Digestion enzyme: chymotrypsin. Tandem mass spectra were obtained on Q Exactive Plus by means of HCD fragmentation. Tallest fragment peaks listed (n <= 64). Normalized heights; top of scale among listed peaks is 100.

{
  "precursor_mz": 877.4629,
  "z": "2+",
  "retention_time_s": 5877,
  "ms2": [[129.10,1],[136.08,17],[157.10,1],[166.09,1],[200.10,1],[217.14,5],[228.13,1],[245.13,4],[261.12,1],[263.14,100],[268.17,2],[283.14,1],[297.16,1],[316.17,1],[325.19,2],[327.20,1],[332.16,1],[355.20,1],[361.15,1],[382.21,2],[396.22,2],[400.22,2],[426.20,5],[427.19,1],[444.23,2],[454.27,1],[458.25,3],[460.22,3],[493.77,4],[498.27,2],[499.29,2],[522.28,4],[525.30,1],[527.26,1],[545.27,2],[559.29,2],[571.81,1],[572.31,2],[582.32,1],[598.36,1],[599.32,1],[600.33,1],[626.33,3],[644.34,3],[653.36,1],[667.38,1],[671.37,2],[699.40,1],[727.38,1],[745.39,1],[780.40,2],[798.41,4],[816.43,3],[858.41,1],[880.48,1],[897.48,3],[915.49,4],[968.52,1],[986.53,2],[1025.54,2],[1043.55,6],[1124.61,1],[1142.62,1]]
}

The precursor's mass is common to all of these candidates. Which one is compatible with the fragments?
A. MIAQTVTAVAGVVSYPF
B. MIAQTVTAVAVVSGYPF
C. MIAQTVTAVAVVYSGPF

A fits best. The b and y ion matches total 14 for A, 12 for B and 11 for C.

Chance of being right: 0.99
Ions assigned: 129.10: GV-CO internal, 136.08: Y immonium, 157.10: GV internal, 166.09: y(1)+, 200.10: AQ internal, 217.14: a(2)+, 228.13: VAG internal, 245.13: b(2)+, 261.12: YP internal, 263.14: y(2)+, 316.17: b(3)+, 327.20: VAGV internal, 400.22: AQTV internal, 426.20: y(3)+, 444.23: b(4)+, 527.26: b(5)-H2O+, 545.27: b(5)+, 626.33: b(6)-H2O+, 644.34: b(6)+, 727.38: b(7)-H2O+, 745.39: b(7)+, 798.41: b(8)-H2O+, 816.43: b(8)+, 897.48: b(9)-H2O+, 915.49: b(9)+, 968.52: b(10)-H2O+, 986.53: b(10)+, 1025.54: b(11)-H2O+, 1043.55: b(11)+, 1124.61: b(12)-H2O+, 1142.62: b(12)+